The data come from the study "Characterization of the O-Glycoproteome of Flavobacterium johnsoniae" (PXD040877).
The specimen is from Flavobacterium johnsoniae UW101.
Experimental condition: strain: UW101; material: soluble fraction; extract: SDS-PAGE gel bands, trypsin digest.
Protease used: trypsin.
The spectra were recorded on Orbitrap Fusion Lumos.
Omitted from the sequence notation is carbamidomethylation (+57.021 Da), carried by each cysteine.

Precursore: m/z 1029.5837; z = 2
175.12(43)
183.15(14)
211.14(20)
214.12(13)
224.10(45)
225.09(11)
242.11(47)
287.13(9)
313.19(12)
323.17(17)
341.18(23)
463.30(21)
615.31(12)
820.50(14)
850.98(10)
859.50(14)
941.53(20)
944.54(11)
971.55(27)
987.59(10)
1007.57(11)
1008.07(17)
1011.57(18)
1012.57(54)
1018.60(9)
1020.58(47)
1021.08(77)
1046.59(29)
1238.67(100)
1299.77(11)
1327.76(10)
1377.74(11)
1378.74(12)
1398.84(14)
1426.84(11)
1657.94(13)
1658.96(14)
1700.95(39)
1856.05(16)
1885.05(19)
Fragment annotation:
175.12,y1 +R
941.53,y9
1012.57,y10 +A
1238.67,y12 +PE
859.50,y16++
944.54,y18++ +AV
242.11,b2 +[Acetyl]-QA
341.18,b3 +V
820.50,b7
1046.59,b9 +PE
1327.76,b12 +API
1426.84,b13 +V
287.13,y2-NH3
615.31,y6-NH3
1377.74,y13-NH3
1700.95,y16-NH3
850.98,y16-NH3++
224.10,b2-H2O
225.09,b2-NH3
323.17,b3-H2O
214.12,a2
313.19,a3
1018.60,a9
1299.77,a12
1398.84,a13
1020.58,precursor-H2O++
1021.08,precursor-NH3++
183.15,internal PL-CO
211.14,internal PL
1378.74,y13-NH3 isotope
Potential peptides:
- [Acetyl]-QAVPLIRPEAPIVGTGLER 0.75
Observed mass: 2057.153 Da